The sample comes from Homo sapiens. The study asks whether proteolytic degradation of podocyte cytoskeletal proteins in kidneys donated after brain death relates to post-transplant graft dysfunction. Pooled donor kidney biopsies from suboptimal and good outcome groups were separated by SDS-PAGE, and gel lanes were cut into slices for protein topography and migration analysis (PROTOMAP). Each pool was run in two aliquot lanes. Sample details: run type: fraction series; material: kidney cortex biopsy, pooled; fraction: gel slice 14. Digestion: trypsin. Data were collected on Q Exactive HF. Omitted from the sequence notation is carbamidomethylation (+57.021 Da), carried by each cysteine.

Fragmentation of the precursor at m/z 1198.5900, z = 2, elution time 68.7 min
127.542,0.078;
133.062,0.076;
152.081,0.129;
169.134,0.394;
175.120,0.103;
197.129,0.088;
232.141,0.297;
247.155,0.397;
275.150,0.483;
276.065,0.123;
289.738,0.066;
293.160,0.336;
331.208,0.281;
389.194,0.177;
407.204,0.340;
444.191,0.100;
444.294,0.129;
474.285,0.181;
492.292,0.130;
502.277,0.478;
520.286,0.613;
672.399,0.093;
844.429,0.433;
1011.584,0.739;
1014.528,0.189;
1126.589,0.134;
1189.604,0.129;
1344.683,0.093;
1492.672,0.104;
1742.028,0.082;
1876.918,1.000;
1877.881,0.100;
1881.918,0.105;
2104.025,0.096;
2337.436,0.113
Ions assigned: {"y(1)": 175.12, "y(7)": 844.43, "y(9)": 1014.53, "y(16)": 1876.92, "y(19)": 2104.03, "b(2)": 293.16, "b(4)": 407.20, "b(5)": 520.29, "b(2)-H2O": 275.15, "b(4)-H2O": 389.19, "b(5)-H2O": 502.28, "a(1)": 152.08, "a(5)": 492.29, "precursor-H2O++": 1189.60, "int VP-CO": 169.13, "int VP": 197.13}
Call: (ac)-HLGGIPWTYAEDAVPTLTPCR
Probability: 40%